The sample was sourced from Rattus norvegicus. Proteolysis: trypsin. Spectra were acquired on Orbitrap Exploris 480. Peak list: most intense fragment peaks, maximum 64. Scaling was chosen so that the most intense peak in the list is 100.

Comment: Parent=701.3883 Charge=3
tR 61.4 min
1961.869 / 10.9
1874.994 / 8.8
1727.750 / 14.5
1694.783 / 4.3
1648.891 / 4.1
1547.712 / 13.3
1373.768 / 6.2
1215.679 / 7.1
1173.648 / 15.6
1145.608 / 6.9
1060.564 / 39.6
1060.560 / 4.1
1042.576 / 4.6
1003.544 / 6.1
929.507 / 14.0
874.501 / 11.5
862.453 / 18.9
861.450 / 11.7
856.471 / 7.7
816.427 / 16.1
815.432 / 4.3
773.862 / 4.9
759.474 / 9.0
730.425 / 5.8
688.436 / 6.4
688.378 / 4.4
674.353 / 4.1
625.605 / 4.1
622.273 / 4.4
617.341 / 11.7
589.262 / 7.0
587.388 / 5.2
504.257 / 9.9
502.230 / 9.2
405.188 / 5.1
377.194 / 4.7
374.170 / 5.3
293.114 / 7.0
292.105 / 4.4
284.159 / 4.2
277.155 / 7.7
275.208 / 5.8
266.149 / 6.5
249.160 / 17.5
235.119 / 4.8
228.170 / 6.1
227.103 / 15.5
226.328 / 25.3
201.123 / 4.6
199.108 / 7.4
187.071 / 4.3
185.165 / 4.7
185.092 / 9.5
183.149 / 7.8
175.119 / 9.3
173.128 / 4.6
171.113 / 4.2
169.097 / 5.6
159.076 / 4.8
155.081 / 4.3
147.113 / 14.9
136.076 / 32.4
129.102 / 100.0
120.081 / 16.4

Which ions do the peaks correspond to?
  129.102 y1-18
  1060.564 y10
  120.081 imm(F)
  816.427 b7
  1173.648 y11
  147.113 y1
  929.507 b8
  874.501 y8
  502.230 int PEFQ
  759.474 y7
  1874.994 y17
  589.262 int PEFQS
  688.436 y6
  1373.768 y13
  228.170 b2
  1003.544 y9
  275.208 y2
  374.170 int PEF
  587.388 y5
  1648.891 y15

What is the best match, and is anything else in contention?
KVPEFQSLIGEDATAQLKK - 99%

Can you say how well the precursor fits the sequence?
The error is +0.5 ppm, given a calculated m/z of 701.3879.

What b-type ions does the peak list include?
b2, b7 and b8.

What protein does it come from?
Mannose-6-phosphate isomerase (Mpi, Q68FX1), residues 163 to 181.